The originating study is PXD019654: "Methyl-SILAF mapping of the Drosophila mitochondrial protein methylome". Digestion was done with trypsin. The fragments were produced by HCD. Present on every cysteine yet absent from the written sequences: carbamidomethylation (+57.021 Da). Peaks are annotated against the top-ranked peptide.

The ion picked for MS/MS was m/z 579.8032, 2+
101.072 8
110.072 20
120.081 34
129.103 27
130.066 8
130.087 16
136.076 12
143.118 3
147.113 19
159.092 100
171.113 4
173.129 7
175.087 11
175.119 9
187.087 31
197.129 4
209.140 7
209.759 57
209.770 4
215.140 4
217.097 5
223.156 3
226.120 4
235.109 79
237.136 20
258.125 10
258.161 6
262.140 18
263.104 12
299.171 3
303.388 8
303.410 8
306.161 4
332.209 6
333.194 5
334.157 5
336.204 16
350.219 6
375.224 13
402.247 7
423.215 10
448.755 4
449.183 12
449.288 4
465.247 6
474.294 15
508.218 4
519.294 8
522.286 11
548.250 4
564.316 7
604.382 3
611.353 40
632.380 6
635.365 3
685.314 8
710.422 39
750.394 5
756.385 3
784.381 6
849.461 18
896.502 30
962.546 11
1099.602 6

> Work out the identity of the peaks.
y1 147.113; y2 262.140; y3 375.224; y4 474.294; y5 611.353; y6 710.422; y7 896.502; y7 2+ 448.755; y8 2+ 522.286; b2 263.104; b3 449.183; b4 548.250; b5 685.314; b6 784.381; y1-H2O 129.103; y1-NH3 130.087; b5-H2O 2+ 334.157; a2 235.109; a6 756.385; int(VH-CO) 209.140; int(VH) 237.136; int(VHV) 336.204; int(HVL) 350.219; int(WVH) 423.215; int(VHVL) 449.288; int(HVLD) 465.247; immonium H 110.072; immonium F 120.081; immonium W 159.092

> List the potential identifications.
1) DFWVHVLDK (99%)

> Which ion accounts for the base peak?
The peak at m/z 159.092 is the ion immonium W, which here means the immonium ion of tryptophan.

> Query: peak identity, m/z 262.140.
m/z 262.140 is labelled y2, which refers to the last 2 residues (DK), charge 1+.